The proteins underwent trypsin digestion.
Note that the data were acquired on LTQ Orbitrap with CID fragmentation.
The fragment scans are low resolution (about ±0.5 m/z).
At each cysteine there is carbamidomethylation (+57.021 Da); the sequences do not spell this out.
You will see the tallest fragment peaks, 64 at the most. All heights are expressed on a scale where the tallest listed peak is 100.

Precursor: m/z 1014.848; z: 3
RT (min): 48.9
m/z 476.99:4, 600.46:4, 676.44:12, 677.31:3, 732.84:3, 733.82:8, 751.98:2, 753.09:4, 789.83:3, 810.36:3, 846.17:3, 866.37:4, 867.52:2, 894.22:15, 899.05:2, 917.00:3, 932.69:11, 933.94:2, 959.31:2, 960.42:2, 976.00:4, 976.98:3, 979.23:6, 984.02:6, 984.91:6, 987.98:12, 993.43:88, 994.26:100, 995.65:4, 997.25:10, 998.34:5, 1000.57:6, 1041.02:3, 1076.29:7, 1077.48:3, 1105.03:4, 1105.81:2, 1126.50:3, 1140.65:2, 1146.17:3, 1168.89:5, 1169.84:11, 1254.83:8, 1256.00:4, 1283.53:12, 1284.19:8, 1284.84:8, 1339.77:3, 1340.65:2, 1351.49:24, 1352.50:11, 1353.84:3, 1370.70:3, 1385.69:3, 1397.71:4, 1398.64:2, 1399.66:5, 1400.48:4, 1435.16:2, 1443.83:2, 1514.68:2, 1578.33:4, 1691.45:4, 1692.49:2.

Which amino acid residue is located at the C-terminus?
Arginine, symbol R.

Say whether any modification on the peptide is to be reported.
Yes, the following: oxidation on M2.

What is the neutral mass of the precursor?
3041.522 Da, obtained as 3 × (m/z − 1.00728).

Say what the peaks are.
y7 (866.37), y8 (997.25), y9 (1126.50), y11 (1351.49), y11²⁺ (676.44), y12²⁺ (732.84), y16²⁺ (984.02), y18²⁺ (1105.03), y19²⁺ (1168.89), y22²⁺ (1283.53), y24²⁺ (1397.71), b4 (476.99), b10 (1076.29), b14²⁺ (789.83), b20²⁺ (1146.17), y7 M+1 (867.52), y8 M+1 (998.34), b10 M+1 (1077.48), y11 M+1 (1352.50)

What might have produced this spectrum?
TM(ox)DIGGDKELPYLELPKEMNPFLGYR (99%)

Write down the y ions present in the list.
y7, y8, y9, y11, y12, y16, y18, y19, y22 and y24.